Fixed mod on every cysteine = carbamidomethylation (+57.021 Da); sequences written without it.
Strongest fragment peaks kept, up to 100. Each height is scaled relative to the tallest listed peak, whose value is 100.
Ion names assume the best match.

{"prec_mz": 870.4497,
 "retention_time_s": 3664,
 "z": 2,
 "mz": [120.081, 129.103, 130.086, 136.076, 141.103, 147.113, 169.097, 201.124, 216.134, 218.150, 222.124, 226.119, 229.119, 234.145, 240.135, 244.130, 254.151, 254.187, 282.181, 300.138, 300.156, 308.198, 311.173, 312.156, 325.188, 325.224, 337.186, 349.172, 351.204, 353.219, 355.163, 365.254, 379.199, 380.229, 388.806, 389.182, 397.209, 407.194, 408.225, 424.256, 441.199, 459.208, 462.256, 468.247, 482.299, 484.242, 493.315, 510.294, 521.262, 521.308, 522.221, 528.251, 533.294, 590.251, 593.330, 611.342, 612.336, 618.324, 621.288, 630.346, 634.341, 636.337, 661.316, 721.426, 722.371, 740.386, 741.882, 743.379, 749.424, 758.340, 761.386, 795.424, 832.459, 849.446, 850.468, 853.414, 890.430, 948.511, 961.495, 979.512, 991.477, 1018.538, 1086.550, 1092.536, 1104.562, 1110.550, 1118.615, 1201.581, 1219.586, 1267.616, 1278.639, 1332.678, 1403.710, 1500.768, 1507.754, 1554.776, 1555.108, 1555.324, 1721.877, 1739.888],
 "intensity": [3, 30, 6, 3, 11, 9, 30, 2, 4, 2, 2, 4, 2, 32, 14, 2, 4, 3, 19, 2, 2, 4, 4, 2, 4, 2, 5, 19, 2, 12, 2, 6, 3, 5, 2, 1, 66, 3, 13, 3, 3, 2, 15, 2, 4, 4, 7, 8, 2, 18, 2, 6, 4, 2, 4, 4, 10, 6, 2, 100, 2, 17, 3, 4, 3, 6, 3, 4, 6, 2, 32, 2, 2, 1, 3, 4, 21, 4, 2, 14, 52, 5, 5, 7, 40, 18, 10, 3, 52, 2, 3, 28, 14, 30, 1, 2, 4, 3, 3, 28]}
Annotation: 129.103 [y1-H2O], 130.086 [y1-NH3], 141.103 [int. PA-CO], 147.113 [y1], 169.097 [int. PA], 201.124 [int. LD-CO], 216.134 [y2-H2O], 222.124 [b2-H2O], 229.119 [int. LD], 234.145 [y2], 240.135 [b2], 282.181 [int. PAL], 300.138 [int. MPA], 300.156 [int. ALD], 337.186 [b3], 349.172 [y3], 380.229 [a4], 397.209 [int. PALD], 408.225 [b4], 459.208 [int. DLTE], 462.256 [y4], 484.242 [int. PALDS], 493.315 [a5], 510.294 [int. PALDL], 521.308 [b5], 533.294 [y5], 611.342 [int. PALDLT], 612.336 [y6-H2O], 618.324 [b6-H2O], 630.346 [y6], 636.337 [b6], 721.426 [a7], 741.882 [y14-H2O++], 743.379 [y7-H2O], 749.424 [b7], 761.386 [y7], 832.459 [b8-H2O], 850.468 [b8], 890.430 [y8], 961.495 [b9-H2O], 979.512 [b9], 991.477 [y9], 1086.550 [y10-H2O], 1092.536 [b10-H2O], 1104.562 [y10], 1110.550 [b10], 1201.581 [y11-H2O], 1219.586 [y11], 1278.639 [b12], 1332.678 [y12], 1403.710 [y13], 1500.768 [y14], 1739.888 [p]
Sequences that fit:
- (pyro)-QKPALDLTEMPALDSK (prob. 99%)
Chemical formula: C76H126N18O26S
Calculated mass: 1738.8811 Da
Mass error: +2.1 ppm
Bonds covered: 14 of 15
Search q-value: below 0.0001
Neutral mass: 1738.885 Da
Probable co-eluting peptide: DKYDVVAVVDLSTDAK (2+, m/z 869.45): 218.150 [y2], 244.130 [b2], 407.194 [b3], 522.221 [b4], 621.288 [b5], 634.341 [y6], 1018.538 [y10]

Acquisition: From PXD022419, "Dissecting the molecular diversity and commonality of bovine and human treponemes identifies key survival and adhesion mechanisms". The proteins had been digested by trypsin. Which instrument? Q Exactive.